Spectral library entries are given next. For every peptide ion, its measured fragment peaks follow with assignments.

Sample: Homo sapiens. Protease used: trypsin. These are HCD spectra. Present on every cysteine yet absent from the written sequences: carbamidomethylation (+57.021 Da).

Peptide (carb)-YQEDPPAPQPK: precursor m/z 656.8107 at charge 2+
101.071 / 212 "imm. Q";
102.055 / 44 "imm. E";
104.053 / 46;
110.072 / 96;
129.055 / 33;
129.102 / 56 "y1-18";
136.076 / 256 "imm. Y";
144.077 / 46;
147.113 / 85 "y1";
155.127 / 48;
171.102 / 50;
172.072 / 182;
175.119 / 34;
179.081 / 176 "a1";
181.097 / 99;
185.127 / 38;
186.087 / 62;
207.076 / 135 "b1";
218.150 / 49;
224.103 / 58;
226.118 / 86 "int(PQ)";
229.071 / 40;
230.113 / 41 "int(QE-28)";
241.082 / 40;
244.166 / 190 "y2";
245.095 / 38;
258.108 / 102 "int(QE)";
266.149 / 59 "int(PPA)";
271.104 / 227;
271.140 / 37;
272.124 / 46;
275.103 / 44;
292.129 / 280;
318.108 / 49 "b2-17";
335.135 / 140 "b2";
355.125 / 58 "int(QED-18)";
356.109 / 54;
357.262 / 59;
361.171 / 62;
367.713 / 172 "y7^2";
373.135 / 108 "int(QED)";
373.207 / 71;
421.172 / 61;
425.208 / 33;
441.702 / 35;
469.277 / 178 "y4";
475.145 / 39;
491.267 / 44;
519.173 / 38;
523.270 / 55;
527.796 / 98;
536.199 / 131;
544.773 / 84 "y10-18^2";
571.215 / 39;
599.784 / 38;
613.300 / 63;
637.367 / 120 "y6";
734.419 / 1000 "y7";
833.395 / 49;
844.442 / 36;
849.446 / 104 "y8";
933.474 / 34;
943.442 / 33;
978.487 / 156 "y9"
Probability: 0.99